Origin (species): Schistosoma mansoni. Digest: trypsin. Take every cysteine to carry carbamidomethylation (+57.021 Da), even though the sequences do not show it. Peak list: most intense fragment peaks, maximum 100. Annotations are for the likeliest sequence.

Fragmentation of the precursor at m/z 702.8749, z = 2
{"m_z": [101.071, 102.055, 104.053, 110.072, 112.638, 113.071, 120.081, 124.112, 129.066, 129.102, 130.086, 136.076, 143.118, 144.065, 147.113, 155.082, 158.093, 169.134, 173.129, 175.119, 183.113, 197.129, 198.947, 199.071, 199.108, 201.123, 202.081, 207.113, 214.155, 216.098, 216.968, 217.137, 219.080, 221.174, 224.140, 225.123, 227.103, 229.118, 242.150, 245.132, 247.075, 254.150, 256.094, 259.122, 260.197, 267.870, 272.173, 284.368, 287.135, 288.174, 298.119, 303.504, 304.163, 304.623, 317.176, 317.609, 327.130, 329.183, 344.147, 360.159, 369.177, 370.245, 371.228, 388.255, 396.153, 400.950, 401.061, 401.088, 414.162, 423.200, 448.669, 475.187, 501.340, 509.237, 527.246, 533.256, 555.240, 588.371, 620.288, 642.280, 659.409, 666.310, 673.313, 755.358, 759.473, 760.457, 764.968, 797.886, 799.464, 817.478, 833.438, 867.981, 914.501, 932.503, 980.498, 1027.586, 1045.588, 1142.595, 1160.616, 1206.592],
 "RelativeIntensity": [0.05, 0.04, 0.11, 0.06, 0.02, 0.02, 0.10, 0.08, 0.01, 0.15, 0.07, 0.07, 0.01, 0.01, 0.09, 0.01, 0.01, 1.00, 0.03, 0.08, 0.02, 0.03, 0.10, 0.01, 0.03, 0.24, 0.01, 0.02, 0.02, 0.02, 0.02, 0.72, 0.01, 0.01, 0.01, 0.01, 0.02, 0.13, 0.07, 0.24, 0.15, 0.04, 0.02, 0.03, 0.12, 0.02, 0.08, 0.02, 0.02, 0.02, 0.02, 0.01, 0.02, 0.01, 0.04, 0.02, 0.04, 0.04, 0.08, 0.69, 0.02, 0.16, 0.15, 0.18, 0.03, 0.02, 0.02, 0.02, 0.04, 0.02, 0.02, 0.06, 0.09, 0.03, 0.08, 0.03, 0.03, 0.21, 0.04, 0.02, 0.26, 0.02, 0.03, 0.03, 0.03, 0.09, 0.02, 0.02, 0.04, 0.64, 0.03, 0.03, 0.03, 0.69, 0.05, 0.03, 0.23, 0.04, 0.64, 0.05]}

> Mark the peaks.
147.113: y1 +K, 260.197: y2 +L, 388.255: y3 +Q, 501.340: y4 +I, 588.371: y5 +S, 659.409: y6 +A, 760.457: y7 +T, 817.478: y8 +G, 932.503: y9 +D, 1045.588: y10 +L, 1160.616: y11 +D, 245.132: b2 +LM, 360.159: b3 +D, 129.102: y1-H2O, 130.086: y1-NH3, 370.245: y3-H2O, 371.228: y3-NH3, 799.464: y8-H2O, 914.501: y9-H2O, 1027.586: y10-H2O, 1142.595: y11-H2O, 217.137: a2, 173.129: int(SI-CO), 183.113: int(SI-H2O), 201.123: int(SI), 214.155: int(IQ-CO), 219.080: int(MD-CO), 229.118: int(DL), 242.150: int(IQ), 247.075: int(MD), 329.183: int(SIQ), 344.147: int(DLD), 475.187: int(MDLD), 101.071: imm. Q, 104.053: imm. M

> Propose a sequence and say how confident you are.
1. LMDLDGTASIQLK (0.99)

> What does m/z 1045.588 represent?
The peak at m/z 1045.588 is y10: the last 10 residues (LDGTASIQLK), charge 1+.

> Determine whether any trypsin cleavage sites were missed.
Zero.